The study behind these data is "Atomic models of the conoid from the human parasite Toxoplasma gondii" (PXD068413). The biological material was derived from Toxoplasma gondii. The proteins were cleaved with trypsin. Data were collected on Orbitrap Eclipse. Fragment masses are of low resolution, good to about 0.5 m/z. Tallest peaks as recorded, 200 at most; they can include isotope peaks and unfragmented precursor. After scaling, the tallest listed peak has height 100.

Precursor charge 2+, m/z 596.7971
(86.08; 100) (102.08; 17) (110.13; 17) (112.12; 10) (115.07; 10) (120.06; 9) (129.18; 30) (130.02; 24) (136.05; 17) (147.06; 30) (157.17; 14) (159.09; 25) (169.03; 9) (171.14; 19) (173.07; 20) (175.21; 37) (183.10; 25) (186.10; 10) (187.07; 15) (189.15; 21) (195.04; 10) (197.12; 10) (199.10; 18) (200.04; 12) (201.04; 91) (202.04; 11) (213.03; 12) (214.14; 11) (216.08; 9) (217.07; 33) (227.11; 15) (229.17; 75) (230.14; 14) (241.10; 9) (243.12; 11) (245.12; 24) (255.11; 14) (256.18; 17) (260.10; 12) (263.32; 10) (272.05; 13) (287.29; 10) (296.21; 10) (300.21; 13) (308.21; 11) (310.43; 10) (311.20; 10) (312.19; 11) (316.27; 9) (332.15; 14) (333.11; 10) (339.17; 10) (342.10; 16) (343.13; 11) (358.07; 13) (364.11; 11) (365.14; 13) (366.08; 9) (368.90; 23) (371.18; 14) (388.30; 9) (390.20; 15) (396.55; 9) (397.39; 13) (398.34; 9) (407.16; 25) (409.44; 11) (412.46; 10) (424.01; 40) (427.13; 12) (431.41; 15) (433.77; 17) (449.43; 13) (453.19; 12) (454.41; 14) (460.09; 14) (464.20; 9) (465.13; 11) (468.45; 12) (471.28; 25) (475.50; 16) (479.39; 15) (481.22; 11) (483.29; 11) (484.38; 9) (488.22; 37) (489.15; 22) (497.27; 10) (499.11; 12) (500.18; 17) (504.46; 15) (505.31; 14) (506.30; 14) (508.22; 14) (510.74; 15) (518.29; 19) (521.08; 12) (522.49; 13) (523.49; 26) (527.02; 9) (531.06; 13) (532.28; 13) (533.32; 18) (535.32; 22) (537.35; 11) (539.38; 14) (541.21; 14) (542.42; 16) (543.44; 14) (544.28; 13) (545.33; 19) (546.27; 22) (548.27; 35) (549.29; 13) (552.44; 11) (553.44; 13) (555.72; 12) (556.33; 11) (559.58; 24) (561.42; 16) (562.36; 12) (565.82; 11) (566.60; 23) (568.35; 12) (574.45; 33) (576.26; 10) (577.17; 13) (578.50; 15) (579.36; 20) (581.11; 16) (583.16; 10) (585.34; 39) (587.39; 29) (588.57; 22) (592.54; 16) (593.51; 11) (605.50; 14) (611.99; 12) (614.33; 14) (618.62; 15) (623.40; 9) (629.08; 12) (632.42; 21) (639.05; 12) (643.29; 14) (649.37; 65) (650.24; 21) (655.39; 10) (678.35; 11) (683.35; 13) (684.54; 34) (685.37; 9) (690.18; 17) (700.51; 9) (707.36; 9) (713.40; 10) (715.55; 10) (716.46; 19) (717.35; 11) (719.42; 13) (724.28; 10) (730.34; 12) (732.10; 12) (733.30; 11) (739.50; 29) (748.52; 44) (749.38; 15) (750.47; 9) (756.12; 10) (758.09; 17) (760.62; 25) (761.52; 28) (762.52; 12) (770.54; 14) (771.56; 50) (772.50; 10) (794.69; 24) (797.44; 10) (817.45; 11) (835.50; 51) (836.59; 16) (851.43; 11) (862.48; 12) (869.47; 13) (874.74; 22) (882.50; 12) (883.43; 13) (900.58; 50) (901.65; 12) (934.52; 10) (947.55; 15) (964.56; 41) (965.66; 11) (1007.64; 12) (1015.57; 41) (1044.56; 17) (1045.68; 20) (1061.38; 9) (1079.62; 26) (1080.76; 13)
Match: LDESVNQM[+15.9949]IK [confident]
Chemical formula: C49H85N13O19S; Monoisotopic mass: 1191.5805 Da; Protein: Eukaryotic translation initiation factor 3 subunit L (TGME49_273460, A0A125YVE4); Organism: Toxoplasma gondii; Measured neutral mass: 1191.580 Da
Ions assigned:
201.04,a2
229.17,b2
649.37,y5
835.50,y7
748.52,y6
964.56,y8
147.06,y1
129.18,y1-H2O
1079.62,y9
535.32,y4
650.24,y5 isotope
836.59,y7 isotope
749.38,y6 isotope
1080.76,y9 isotope
965.66,y8 isotope